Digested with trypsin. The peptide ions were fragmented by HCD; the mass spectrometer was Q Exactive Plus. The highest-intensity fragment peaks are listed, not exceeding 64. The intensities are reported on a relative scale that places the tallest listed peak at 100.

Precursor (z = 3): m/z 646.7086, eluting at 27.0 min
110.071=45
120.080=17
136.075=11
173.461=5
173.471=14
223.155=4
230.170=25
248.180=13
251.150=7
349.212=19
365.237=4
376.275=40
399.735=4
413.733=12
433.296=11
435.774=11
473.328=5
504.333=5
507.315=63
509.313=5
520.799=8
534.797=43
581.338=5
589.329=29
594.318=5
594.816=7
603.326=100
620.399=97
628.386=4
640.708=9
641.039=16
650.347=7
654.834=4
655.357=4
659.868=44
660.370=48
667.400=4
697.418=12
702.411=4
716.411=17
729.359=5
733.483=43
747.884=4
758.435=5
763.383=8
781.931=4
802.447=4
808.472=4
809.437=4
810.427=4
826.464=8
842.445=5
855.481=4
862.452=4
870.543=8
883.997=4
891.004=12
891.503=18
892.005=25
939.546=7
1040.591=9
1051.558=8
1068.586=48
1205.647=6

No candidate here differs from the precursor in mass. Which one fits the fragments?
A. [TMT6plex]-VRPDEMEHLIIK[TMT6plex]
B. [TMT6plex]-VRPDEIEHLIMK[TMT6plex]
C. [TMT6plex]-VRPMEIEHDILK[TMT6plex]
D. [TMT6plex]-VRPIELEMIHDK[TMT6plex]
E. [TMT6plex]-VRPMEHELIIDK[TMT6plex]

B ([TMT6plex]-VRPDEIEHLIMK[TMT6plex]). Matched b and y fragment ions: 6 for A, 18 for B, 2 for C, 2 for D and 2 for E.

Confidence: 0.99
Peak annotations: {"Imm-H": 110.07, "internal-HL-CO": 223.16, "whole tag": 230.17, "internal-HL": 251.15, "b4(2+)": 349.21, "y1": 376.28, "b5(2+)": 413.73, "y5(2+)": 435.77, "y2": 507.32, "b7(2+)": 534.80, "b8-H2O(2+)": 594.32, "b8-NH3(2+)": 594.82, "b8(2+)": 603.33, "y3": 620.40, "parent-H2O(3+)": 640.71, "parent-NH3(3+)": 641.04, "b9(2+)": 659.87, "b9(2+) M+1": 660.37, "b4": 697.42, "b10(2+)": 716.41, "y4": 733.48, "b11(2+)": 781.93, "b5-NH3": 809.44, "b5": 826.46, "y5": 870.54, "b6": 939.55, "a7": 1040.59, "b7-NH3": 1051.56, "b7": 1068.59, "b8": 1205.65}